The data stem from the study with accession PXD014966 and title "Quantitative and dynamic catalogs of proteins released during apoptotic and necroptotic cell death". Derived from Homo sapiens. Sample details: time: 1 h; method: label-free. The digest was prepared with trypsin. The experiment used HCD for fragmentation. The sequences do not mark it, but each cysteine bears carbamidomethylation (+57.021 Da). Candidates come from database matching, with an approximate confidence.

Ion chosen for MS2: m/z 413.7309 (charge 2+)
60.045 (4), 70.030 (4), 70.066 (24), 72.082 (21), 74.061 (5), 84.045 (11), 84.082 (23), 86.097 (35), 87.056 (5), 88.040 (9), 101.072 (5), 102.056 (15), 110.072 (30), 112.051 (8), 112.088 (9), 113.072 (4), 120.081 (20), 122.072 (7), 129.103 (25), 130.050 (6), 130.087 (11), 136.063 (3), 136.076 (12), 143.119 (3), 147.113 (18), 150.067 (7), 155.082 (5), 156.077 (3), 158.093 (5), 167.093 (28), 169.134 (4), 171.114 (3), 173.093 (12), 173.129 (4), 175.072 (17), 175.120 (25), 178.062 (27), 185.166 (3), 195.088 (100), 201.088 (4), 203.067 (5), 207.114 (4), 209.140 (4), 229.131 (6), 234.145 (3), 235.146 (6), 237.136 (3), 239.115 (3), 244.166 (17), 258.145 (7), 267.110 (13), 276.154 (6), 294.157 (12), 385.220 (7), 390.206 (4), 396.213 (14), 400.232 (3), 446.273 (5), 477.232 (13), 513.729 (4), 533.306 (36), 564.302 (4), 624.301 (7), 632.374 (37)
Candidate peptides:
#1 GHVSSLAR (almost certain)
Modified residues: none
Elemental formula: C34H59N13O11
Theoretical neutral mass: 825.4457 Da
Protein match: Interferon-stimulated 20 kDa exonuclease-like 2 (ISG20L2, Q9H9L3)
Residues: 193-200
Measured neutral mass: 825.447 Da
Annotation:
- imm S, 60.045
- imm V, 72.082
- imm L/I, 86.097
- imm H, 110.072
- imm R-17, 112.088
- y1-17, 158.093
- a2, 167.093
- internal-SS, 175.072
- y1, 175.120
- b2, 195.088
- internal-HV-28, 209.140
- y2-17, 229.131
- internal-HV, 237.136
- b3, 294.157
- y7^2, 385.220
- y4, 446.273
- y5, 533.306
- y6, 632.374